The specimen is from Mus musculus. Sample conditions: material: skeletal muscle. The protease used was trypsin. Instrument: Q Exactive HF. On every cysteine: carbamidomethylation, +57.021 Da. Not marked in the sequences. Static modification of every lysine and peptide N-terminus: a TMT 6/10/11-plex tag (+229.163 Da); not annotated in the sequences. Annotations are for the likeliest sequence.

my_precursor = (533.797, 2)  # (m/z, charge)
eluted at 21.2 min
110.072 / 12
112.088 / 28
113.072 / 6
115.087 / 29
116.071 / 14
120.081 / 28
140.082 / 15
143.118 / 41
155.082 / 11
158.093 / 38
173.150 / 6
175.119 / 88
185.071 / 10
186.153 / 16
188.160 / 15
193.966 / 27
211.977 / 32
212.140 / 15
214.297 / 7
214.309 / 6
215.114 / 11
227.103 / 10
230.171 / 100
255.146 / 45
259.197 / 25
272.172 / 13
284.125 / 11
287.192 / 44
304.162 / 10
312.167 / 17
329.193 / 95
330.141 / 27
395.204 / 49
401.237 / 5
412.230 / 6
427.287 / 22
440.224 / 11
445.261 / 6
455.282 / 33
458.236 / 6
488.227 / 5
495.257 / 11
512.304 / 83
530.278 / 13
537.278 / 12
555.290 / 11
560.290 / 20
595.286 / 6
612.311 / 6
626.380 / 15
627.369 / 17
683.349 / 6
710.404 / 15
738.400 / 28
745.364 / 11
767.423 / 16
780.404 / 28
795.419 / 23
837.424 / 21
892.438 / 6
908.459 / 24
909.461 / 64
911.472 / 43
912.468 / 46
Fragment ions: imm R-NH3 = 112.088 | int. PG = 155.082 | y1-NH3 = 158.093 | y1 = 175.119 | int. PE = 227.103 | tag ion = 230.171 | y2-NH3 = 255.146 | a1 = 259.197 | y2 = 272.172 | int. GPE = 284.125 | b1 = 287.192 | y3-NH3 = 312.167 | y3 = 329.193 | a3 = 427.287 | y4-H2O = 440.224 | b3 = 455.282 | y4 = 458.236 | b4 = 512.304 | y5-H2O = 537.278 | y5 = 555.290 | y6-NH3 = 595.286 | y6 = 612.311 | a6 = 710.404 | b6 = 738.400 | a7 = 767.423 | y8 = 780.404 | b7 = 795.419
Candidate: GAPGPEGPR
Probability correct: 75%